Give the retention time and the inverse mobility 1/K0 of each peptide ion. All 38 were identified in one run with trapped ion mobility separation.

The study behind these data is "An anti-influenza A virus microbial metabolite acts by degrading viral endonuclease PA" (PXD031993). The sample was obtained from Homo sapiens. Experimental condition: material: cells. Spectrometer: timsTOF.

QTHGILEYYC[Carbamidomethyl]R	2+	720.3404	33.8	1.009
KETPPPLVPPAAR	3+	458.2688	28.7	0.777
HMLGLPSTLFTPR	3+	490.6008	65.1	0.850
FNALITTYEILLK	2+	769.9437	87.3	1.054
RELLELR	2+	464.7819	27.6	0.850
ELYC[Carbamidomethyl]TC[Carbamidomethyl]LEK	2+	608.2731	29.3	0.924
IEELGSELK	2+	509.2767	30.4	0.846
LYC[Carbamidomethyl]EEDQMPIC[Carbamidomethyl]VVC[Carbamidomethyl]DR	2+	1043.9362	56.4	1.172
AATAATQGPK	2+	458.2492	1.9	0.826
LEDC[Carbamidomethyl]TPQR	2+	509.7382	8.4	0.840
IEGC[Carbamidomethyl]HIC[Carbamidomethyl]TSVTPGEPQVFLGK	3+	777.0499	51.7	0.931
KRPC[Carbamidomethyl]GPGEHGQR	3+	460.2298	2.8	0.775
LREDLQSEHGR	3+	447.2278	7.6	0.783
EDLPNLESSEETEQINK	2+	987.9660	41.2	1.149
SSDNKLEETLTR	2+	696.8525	23.1	0.999
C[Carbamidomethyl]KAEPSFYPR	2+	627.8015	21.0	0.945
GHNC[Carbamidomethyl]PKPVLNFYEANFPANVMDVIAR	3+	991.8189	79.7	1.061
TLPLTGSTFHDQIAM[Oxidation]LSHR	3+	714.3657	53.4	0.992
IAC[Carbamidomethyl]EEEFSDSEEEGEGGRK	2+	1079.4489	19.5	1.207
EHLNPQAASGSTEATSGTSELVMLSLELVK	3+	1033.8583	84.5	1.119
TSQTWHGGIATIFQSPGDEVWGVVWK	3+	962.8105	84.4	1.014
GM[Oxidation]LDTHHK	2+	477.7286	4.1	0.808
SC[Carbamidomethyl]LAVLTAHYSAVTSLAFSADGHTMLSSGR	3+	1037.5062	75.6	1.262
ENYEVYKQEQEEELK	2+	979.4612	25.8	1.220
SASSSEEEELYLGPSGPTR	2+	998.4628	42.0	1.147
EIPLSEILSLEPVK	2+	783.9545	85.1	1.066
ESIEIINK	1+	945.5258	29.0	1.261
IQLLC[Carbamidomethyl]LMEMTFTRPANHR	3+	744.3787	80.9	0.941
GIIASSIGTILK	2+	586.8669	67.0	0.922
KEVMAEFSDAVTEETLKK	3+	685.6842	47.3	0.957
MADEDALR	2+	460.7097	15.4	0.845
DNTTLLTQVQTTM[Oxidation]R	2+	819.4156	41.5	1.095
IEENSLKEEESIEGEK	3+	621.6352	23.8	0.880
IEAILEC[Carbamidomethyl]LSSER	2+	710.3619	58.6	0.987
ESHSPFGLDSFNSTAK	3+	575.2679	44.7	0.839
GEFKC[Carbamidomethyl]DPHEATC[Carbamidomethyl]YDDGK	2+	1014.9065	14.7	1.144
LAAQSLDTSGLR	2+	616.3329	32.4	0.927
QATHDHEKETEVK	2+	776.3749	3.9	1.060